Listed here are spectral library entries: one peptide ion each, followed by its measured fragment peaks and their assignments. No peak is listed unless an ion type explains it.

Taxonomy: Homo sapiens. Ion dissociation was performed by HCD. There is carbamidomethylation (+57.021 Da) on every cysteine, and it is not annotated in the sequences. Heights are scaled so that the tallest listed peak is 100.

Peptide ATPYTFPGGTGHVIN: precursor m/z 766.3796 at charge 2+
120.081	4	Imm-F
133.061	4	y1
136.076	5	Imm-Y
145.097	7	a2
173.092	8	b2
233.128	37	int. PY-CO
246.144	6	y2
252.134	5	b3-H2O
261.123	32	int. PY
344.159	29	int. TPY-H2O
362.170	34	int. TPY
426.223	4	y9++
507.227	11	int. PGGTGH
516.240	8	b5-H2O
534.257	5	b5
539.296	5	y5
585.277	5	b12-H2O++
663.311	15	b6-H2O
671.330	10	y13-H2O++
671.828	10	y13-NH3++
680.336	31	y13++
697.364	4	y7
754.379	10	y8
833.415	6	y9-H2O
834.413	17	y9-NH3
851.434	100	y9
998.500	22	y10
1099.548	23	y11
1262.603	6	y12
1359.679	6	y13
1360.689	6	y13 iso1
How sure: very high, 99%